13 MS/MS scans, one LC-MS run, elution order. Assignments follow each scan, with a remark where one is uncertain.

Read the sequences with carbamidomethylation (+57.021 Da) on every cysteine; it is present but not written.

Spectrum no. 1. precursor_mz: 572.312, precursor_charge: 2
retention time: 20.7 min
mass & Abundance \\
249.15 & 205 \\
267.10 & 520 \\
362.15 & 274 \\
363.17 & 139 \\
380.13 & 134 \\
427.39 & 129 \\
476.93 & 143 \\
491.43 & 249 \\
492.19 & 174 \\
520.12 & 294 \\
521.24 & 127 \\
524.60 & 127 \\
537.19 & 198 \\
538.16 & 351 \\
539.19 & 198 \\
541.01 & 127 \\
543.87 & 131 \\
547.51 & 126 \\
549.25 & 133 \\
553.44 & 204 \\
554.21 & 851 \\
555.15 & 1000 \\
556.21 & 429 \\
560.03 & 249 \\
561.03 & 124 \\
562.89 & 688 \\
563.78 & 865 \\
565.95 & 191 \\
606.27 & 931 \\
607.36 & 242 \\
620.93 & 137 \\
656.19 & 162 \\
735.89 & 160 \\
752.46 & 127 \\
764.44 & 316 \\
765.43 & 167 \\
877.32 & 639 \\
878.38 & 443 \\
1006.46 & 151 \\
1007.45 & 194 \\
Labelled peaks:
538.16 y4
764.44 y6 +II
877.32 y7 +L
1006.46 y8 +E
267.10 b2 +HE
380.13 b3 +L
606.27 b5 +II
249.15 b2-18
362.15 b3-18
562.89 parent-18^2
607.36 b5 13C
765.43 y6 13C
878.38 y7 13C
Peptide call: HELIINNYK
Conf.: 75%
Precursor neutral mass: 1142.609 Da

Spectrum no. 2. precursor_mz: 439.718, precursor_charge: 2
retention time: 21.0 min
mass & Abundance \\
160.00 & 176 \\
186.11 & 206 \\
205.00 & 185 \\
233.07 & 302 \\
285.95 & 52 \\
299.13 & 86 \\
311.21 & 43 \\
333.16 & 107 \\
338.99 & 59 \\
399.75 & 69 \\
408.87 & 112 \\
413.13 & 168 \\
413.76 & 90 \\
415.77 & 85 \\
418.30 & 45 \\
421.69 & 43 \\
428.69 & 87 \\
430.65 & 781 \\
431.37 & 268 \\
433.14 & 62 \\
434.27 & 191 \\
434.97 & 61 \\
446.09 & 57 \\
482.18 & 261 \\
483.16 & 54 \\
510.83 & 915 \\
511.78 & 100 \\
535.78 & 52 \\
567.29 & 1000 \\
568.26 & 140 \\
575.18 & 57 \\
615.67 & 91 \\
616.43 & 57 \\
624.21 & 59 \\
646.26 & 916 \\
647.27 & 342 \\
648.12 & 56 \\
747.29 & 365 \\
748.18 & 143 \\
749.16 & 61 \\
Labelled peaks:
333.16 y3 +GEK
446.09 y4 +I
646.26 y6 +AE
747.29 y7 +T
233.07 b2 +MT
433.14 b4 +AE
285.95 b3-18
205.00 a2
430.65 parent-18^2
647.27 y6 13C
748.18 y7 13C
Peptide call: MTAEIGEK
Conf.: 90%
Chemical formula: C36H63N9O14S
Precursor neutral mass: 877.421 Da
Stretches of unproven order: A3-E4, G6-K8

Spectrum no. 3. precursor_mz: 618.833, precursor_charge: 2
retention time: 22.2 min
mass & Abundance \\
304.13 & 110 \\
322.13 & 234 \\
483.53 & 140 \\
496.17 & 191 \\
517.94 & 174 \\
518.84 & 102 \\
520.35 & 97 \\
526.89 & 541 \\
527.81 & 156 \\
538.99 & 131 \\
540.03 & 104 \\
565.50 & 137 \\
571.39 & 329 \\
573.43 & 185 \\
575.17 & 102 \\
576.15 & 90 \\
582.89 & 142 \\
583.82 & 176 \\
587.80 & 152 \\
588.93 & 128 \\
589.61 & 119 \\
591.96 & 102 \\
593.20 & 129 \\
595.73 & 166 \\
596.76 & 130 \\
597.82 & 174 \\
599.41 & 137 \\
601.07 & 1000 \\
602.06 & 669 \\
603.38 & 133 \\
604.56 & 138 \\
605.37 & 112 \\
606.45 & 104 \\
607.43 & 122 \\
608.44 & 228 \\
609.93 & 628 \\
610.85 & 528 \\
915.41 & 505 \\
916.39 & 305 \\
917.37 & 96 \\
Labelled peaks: none
Peptide call: none found
Precursor neutral mass: 1235.651 Da

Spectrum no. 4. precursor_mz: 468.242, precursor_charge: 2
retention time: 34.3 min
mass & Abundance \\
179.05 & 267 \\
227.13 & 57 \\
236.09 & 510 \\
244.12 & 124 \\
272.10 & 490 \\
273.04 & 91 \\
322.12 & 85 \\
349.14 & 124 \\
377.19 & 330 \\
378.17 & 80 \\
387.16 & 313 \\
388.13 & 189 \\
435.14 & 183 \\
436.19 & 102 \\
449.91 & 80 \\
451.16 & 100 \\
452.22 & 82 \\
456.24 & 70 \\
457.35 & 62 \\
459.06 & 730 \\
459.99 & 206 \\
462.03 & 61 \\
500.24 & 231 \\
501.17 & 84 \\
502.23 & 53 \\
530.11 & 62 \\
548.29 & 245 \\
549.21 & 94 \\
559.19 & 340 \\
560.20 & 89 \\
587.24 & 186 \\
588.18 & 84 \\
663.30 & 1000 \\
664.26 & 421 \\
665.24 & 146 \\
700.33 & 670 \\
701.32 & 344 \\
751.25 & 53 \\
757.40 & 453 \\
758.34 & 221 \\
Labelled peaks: none
Peptide call: unidentified
Precursor neutral mass: 934.469 Da

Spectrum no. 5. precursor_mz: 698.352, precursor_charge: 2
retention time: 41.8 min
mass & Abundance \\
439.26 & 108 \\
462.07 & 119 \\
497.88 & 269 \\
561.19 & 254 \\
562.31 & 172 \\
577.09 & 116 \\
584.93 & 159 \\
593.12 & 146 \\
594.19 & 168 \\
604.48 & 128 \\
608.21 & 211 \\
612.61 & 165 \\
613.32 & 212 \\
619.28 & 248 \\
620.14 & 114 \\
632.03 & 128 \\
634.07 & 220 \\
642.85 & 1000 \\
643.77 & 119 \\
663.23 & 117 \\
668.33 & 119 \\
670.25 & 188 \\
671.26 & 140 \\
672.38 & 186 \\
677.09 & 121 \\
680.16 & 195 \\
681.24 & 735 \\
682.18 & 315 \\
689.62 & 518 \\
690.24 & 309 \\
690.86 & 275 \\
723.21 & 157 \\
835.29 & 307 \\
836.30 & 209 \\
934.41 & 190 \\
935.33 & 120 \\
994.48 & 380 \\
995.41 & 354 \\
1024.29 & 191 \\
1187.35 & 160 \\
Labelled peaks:
634.07 y5
835.29 y7 +SN
934.41 y8 +V
462.07 b4
561.19 b5 +V
689.62 parent-18^2
690.24 parent-17^2
836.30 y7 13C
935.33 y8 13C
Peptide call: FSQVVSNQLDMK
Conf.: 25%
Precursor neutral mass: 1394.689 Da

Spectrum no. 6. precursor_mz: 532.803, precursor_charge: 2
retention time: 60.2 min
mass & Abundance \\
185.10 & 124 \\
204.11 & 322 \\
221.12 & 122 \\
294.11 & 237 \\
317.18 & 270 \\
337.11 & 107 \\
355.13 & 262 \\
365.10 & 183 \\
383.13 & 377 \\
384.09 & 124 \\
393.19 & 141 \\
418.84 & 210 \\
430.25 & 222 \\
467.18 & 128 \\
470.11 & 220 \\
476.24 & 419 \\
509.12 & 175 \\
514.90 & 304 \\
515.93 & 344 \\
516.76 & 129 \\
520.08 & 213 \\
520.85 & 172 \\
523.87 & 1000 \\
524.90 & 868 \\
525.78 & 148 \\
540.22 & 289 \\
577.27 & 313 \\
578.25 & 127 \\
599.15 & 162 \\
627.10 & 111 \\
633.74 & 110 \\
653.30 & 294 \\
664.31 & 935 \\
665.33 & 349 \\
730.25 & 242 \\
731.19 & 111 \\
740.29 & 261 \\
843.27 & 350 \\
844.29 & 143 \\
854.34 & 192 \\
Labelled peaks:
204.11 y2 +GK
317.18 y3 +L
430.25 y4 +L
577.27 y5 +F
664.31 y6 +S
383.13 b4-18
470.11 b5-18
730.25 b7-18
523.87 parent-18^2
384.09 b4-18 13C
578.25 y5 13C
665.33 y6 13C
731.19 b7-18 13C
Peptide call: EASISFLLGK
Conf.: 98%
Chemical formula: C49H81N11O15
Precursor neutral mass: 1063.591 Da
Stretches of unproven order: E1-I4, G9-K10

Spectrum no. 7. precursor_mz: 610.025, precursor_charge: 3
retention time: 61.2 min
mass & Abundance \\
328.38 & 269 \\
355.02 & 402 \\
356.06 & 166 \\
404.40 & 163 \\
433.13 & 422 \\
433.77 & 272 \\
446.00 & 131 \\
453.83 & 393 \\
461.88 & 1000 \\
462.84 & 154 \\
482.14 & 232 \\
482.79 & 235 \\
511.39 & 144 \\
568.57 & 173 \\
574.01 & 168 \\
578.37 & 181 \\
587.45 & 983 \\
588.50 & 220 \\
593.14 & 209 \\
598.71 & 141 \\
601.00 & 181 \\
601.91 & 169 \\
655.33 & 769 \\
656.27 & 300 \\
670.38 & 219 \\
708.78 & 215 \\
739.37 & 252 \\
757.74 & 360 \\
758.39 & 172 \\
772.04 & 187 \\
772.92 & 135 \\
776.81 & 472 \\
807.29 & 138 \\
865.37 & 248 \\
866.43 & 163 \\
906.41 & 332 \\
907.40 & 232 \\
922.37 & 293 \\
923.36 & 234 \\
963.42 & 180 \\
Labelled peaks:
655.33 y6
865.37 y8 +PI
433.13 y8^2
922.37 y9 +G
461.88 y9^2
511.39 y10^2 +V
807.29 b7
404.40 b7^2
906.41 b8 +V
453.83 b8^2
963.42 b9 +G
482.14 b9^2
587.45 b11^2 +PI
578.37 b11-18^2
656.27 y6 13C
866.43 y8 13C
907.40 b8 13C
Peptide call: FVHVPNLVGPIPQAIAR
Conf.: 90%
Chemical formula: C86H138N24O20
Precursor neutral mass: 1827.053 Da
Stretches of unproven order: F1-L7, P10-I11, P12-R17

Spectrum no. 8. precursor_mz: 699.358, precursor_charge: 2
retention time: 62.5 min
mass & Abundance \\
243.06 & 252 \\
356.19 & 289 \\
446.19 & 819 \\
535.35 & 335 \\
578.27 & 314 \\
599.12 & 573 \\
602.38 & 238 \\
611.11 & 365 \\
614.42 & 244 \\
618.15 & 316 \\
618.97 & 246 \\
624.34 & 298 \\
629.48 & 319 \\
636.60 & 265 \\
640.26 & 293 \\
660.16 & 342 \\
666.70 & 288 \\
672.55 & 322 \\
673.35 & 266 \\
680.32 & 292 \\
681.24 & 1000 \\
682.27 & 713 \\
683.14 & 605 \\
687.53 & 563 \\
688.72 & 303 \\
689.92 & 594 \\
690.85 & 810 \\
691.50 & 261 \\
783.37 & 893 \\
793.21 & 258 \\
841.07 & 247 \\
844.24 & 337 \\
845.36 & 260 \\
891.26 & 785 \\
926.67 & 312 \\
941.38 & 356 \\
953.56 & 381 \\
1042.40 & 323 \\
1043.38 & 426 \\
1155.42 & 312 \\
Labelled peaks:
611.11 y5
941.38 y9
1042.40 y10 +T
1155.42 y11 +L
578.27 y11^2
243.06 b2 +NQ
356.19 b3 +L
446.19 y4-18
680.32 y6-18
689.92 parent-18^2
Peptide call: NQLTGDASFLFGK
Conf.: 60%
Precursor neutral mass: 1396.701 Da

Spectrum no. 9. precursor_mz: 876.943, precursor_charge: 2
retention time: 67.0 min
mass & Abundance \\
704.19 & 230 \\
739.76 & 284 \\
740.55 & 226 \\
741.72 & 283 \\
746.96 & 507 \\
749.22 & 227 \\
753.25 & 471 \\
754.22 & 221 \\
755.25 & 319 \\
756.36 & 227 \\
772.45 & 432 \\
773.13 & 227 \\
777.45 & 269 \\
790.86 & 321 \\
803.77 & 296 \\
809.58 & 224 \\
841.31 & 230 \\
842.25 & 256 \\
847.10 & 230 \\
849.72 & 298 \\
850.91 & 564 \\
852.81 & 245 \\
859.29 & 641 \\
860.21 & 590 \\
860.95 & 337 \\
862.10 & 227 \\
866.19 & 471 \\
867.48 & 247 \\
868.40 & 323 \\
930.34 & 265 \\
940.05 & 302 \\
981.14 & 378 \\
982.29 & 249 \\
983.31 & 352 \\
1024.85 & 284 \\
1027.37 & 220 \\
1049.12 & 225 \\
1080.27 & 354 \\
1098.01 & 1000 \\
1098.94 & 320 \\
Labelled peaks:
753.25 y6
866.19 y7 +L
981.14 y8 +D
1080.27 y9 +V
746.96 y13^2
Peptide call: FLQGNLVDLSFNEEK
Conf.: 80%
Precursor neutral mass: 1751.871 Da

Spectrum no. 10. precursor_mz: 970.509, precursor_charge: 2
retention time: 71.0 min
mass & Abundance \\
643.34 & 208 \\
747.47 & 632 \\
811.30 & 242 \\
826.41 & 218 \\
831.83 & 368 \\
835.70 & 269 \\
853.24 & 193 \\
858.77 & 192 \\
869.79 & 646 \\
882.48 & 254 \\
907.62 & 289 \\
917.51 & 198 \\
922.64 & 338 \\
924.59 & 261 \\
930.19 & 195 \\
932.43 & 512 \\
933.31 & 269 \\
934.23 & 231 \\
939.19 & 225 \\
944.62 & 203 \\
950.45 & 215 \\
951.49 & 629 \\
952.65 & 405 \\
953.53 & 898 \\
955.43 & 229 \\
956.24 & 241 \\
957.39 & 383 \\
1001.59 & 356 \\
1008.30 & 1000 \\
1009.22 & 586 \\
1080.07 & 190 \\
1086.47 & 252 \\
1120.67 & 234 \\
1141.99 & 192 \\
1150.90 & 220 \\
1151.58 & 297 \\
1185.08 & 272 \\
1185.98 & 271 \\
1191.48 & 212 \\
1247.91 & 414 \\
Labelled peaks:
643.34 y5
957.39 b9
1151.58 y10-18
Peptide call: DIDLAQDSVVKIFSFSR
Conf.: 30%
Precursor neutral mass: 1939.003 Da

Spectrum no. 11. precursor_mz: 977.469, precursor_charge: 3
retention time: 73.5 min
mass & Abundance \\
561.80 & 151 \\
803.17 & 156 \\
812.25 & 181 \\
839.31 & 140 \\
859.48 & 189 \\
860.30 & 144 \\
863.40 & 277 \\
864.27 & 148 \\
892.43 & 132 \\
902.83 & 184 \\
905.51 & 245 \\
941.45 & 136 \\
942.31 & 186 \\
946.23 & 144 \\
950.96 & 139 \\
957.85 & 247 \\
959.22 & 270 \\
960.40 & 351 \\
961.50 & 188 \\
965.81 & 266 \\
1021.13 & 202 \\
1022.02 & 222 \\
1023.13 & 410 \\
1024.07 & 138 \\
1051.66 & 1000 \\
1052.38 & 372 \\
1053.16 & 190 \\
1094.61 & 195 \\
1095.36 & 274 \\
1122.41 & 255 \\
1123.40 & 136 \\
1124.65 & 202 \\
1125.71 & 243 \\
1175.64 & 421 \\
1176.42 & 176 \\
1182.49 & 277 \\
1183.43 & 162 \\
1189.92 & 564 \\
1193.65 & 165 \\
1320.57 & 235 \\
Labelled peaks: none
Peptide call: not identified
Precursor neutral mass: 2929.385 Da

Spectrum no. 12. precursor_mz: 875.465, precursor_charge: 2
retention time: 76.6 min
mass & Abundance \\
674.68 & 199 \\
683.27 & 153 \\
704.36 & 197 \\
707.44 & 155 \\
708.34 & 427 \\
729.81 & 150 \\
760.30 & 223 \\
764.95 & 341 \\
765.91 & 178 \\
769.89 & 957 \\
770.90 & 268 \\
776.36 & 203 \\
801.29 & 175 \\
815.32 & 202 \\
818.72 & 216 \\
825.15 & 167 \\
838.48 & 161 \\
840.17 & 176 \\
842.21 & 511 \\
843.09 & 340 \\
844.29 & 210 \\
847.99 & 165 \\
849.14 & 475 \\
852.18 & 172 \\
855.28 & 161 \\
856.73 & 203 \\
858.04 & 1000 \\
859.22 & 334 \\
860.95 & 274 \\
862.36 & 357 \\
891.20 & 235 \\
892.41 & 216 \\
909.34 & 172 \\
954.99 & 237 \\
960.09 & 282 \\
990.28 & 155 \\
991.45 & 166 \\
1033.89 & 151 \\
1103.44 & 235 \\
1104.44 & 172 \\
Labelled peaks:
776.36 y8
891.20 y9 +D
990.28 y10 +V
1103.44 y11 +L
760.30 b6
1104.44 y11 13C
Peptide call: LPCLYLVDSGGAFLPK
Conf.: 45%
Could also be: AQEARRFMIYVHTK (prob. 10%)
Precursor neutral mass: 1748.915 Da

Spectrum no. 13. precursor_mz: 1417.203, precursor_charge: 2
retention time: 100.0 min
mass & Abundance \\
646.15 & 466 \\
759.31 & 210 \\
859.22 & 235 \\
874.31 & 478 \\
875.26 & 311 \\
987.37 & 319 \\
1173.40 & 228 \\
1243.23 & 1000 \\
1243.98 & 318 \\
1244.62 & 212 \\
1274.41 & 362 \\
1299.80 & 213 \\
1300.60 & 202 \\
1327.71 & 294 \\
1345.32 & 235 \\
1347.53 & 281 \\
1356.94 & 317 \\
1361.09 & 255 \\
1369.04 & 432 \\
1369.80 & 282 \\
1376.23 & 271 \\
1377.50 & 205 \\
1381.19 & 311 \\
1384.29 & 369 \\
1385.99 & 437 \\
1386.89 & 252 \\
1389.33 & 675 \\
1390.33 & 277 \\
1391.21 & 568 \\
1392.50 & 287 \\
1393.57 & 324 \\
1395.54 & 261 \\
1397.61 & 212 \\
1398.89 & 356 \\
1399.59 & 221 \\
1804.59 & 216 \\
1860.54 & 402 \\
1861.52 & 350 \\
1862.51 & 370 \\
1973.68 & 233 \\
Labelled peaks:
646.15 y5
759.31 y6 +I
874.31 y7 +D
987.37 y8 +I
1173.40 y9 +W
1274.41 y10 +T
1389.33 y11 +D
1860.54 y16
1973.68 y17 +L
1243.23 y22^2
1299.80 y23^2 +L
1381.19 y24^2 +Y
859.22 b8
875.26 y7 13C
1390.33 y11 13C
1861.52 y16 13C
Peptide call: AYLPVTDVLGGEEVDTWIDILNEDR at M+1
Conf.: 90%
Chemical formula: C126H194N30O44
Precursor neutral mass: 2832.391 Da (M+1 peak)
Stretches of unproven order: P4-V8, G10-V14, L21-R25

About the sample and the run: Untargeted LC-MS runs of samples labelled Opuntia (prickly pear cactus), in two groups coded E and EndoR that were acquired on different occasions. enzyme=trypsin. These are CID spectra. Fragment m/z values are accurate only to about 0.5.